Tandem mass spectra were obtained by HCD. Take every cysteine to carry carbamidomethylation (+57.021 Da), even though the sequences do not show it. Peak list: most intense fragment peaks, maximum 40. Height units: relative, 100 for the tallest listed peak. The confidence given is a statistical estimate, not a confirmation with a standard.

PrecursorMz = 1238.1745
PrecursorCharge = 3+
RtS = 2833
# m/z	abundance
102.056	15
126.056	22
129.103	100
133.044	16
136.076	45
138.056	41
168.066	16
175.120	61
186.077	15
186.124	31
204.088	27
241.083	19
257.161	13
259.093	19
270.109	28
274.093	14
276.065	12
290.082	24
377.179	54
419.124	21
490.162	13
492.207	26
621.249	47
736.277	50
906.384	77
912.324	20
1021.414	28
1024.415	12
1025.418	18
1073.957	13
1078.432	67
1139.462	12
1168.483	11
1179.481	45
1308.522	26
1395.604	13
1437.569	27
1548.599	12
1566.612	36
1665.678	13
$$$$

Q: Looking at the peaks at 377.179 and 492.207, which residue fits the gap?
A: Peak-to-peak difference 115.028; matches aspartate (D), residue mass 115.027.

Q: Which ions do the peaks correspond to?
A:
175.12 → y1 +R
377.18 → y3 +SD
492.21 → y4 +D
621.25 → y5 +E
736.28 → y6 +D
906.38 → y8 +GL
1021.41 → y9 +D
1078.43 → y10 +G
1179.48 → y11 +T
1308.52 → y12 +E
1437.57 → y13 +E
1566.61 → y14 +E
1665.68 → y15 +V
257.16 → b3 +AGK
1168.48 → b11
1395.60 → b13 +LN
1024.42 → b18^2
1073.96 → b19^2 +V
1548.60 → y14-H2O
186.12 → int. GK
241.08 → int. EE-H2O
259.09 → int. EE
270.11 → int. PGD
276.07 → int. CD
290.08 → int. CE
419.12 → int. CEE
490.16 → int. CEEA
102.06 → E immonium
133.04 → C(cam) immonium
136.08 → Y immonium

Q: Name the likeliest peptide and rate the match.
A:
  AGKPGDFGYCDLNYCEEAVEEETGDGLDEDSDR 99%

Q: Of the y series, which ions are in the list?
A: y1, y3, y4, y5, y6, y8, y9, y10, y11, y12, y13, y14 and y15.